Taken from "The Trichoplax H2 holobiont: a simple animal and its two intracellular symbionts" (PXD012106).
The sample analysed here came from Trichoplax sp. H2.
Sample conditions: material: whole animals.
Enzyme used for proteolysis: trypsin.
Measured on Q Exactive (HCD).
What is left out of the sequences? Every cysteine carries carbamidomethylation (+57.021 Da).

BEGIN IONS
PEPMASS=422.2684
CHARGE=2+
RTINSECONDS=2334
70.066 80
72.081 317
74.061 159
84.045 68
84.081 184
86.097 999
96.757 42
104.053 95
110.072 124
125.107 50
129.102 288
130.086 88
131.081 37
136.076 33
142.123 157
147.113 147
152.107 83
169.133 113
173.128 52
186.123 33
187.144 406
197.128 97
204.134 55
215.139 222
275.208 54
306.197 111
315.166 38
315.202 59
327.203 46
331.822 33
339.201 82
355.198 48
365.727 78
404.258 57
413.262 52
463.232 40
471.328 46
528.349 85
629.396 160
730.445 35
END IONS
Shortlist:
* LTTGPVKK | 99%
Modifications: none
Chemical formula: C38H70N10O11
Explained intensity: 75%
Backbone bonds with an ion: 6 of 7
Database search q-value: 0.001
From protein: Doublecortin domain-containing protein (TRIADDRAFT_54943, B3RTF1)
Protein positions: 128-135
Observed mass: 842.522 Da
Annotated peaks: 70.07 imm P, 72.08 imm V, 74.06 imm T, 84.08 imm K-NH3, 86.10 imm L/I, 129.10 y1-H2O, 130.09 y1-NH3, 147.11 y1, 187.14 a2, 197.13 b2-H2O, 215.14 b2, 275.21 y2, 306.20 y6-H2O++, 315.20 y6++, 355.20 b4-H2O, 365.73 y7++, 413.26 parent-H2O++, 471.33 y4, 528.35 y5, 629.40 y6, 730.45 y7